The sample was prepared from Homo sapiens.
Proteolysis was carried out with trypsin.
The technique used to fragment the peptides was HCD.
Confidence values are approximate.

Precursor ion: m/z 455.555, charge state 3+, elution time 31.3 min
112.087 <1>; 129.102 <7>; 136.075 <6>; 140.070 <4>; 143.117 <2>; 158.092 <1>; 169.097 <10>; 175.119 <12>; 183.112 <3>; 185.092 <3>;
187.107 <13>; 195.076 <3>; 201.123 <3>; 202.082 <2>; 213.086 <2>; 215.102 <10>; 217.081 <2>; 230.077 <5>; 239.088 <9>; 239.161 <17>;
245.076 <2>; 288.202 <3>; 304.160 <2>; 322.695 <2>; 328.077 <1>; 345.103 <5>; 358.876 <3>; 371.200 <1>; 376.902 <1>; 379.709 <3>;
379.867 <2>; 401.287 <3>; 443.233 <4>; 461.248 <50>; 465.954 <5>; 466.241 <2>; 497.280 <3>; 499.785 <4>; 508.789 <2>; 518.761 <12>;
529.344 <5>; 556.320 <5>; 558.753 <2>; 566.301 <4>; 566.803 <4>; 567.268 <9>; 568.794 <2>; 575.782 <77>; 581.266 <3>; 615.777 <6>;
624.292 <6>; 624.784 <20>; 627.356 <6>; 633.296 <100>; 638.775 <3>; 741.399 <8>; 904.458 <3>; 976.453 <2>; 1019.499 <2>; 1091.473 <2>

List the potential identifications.
VDNDYNALRER, probability 99%

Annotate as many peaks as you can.
y10²⁺ at 633.296; y9²⁺ at 575.782; y7²⁺ at 461.248; y10-NH3²⁺ at 624.784; a2 at 187.107; y1 at 175.119; y8²⁺ at 518.761; b2 at 215.102; y9-NH3²⁺ at 567.268; y6-NH3 at 741.399; y10-H2O²⁺ at 624.292; y5-NH3 at 627.356; immonium Y at 136.075; int. DND at 345.103; int. DN at 230.077; y4-NH3 at 556.320; y3-NH3 at 443.233; y7-NH3 at 904.458; y2 at 304.160; y5²⁺ at 322.695; int. DN-CO at 202.082; immonium R-NH3 at 112.087; y1-NH3 at 158.092; y6-NH3²⁺ at 371.200

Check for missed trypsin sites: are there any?
Missed sites: 1, after R9.

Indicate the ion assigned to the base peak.
You are looking at y10²⁺ at m/z 633.296, which corresponds to the last 10 residues (DNDYNALRER), charge 2+.

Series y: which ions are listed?
y1, y2, y5, y7, y8, y9 and y10.

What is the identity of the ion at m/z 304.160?
That peak, m/z 304.160, is y2: the last 2 residues (ER), charge 1+.